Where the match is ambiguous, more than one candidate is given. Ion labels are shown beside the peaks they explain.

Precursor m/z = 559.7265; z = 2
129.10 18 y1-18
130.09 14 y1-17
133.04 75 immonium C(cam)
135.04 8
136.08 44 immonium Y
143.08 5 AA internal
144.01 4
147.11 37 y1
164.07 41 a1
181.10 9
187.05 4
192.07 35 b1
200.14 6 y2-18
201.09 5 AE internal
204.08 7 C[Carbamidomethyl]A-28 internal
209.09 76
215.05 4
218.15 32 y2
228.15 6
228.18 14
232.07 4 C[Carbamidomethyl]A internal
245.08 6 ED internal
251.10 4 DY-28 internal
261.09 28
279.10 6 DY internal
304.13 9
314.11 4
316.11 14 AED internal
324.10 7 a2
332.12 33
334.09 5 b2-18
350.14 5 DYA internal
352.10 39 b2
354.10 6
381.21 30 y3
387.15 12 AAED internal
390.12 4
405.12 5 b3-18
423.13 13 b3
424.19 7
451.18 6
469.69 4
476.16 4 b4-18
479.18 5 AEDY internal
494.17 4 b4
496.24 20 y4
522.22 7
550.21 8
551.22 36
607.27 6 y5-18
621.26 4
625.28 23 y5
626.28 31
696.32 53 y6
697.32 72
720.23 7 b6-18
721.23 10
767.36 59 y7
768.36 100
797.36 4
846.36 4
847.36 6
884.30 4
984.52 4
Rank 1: [Formyl]-YC[Carbamidomethyl]AAEDYAK
Certainty: 90%
Modified residues: formylation on the N-terminus and carbamidomethylation on C2
Precursor mass error: -0.2 ppm
Share of listed intensity explained: 56%
Bonds covered: 8 of 8
Observed mass: 1117.438 Da
Order taken from the database: none

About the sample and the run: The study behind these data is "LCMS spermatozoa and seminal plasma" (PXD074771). Taxon: Equus caballus. Ejaculates separated into seminal plasma and sperm pellet; proteins digested and analysed by Vanquish nanoLC with Orbitrap Exploris 240 in DDA mode; Sequest HT search against horse UniProt proteome, 1% FDR. Recorded for this sample: material: spermatozoa (semen pellet). The proteins underwent trypsin digestion. Spectra were acquired by HCD fragmentation.